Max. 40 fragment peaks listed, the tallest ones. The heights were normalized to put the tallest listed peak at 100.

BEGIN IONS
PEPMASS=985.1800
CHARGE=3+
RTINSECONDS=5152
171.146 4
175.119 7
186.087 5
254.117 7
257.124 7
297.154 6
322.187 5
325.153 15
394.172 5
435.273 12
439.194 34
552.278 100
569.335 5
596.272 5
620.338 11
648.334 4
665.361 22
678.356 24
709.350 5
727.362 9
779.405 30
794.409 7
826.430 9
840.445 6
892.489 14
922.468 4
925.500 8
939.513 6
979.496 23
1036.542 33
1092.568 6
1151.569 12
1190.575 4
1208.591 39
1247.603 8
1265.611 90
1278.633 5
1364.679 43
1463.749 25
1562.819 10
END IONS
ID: [Gln->pyro-Glu]-QAAANLIEQGIDALVVVGGDGSLTGADLFR (99%)
Modified residues: cyclisation to pyroglutamate on the N-terminus | Calculated monoisotopic mass: 2952.5193 Da | Precursor error: -0.4 ppm | Order taken from the database: Q1-A4, G10-I11, D12-A13, G21-S22, G25-D27
Peak identities: b6 (552.278), y13 (1265.611), y14 (1364.679), y12 (1208.591), b5 (439.194), y10 (1036.542), y7 (779.405), y15 (1463.749), y6 (678.356), b7 (665.361), b4 (325.153), y8 (892.489), y11 (1151.569), y3 (435.273), y16 (1562.819), y13-H2O (1247.603), int. AAN (257.124), b8 (794.409), y1 (175.119), a4 (297.154), b11 (1092.568), int. AN (186.087), b13 (1278.633), y2 (322.187), b12-NH3 (1190.575), b7-NH3 (648.334), b9 (922.468)

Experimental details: The proteins had been digested by trypsin.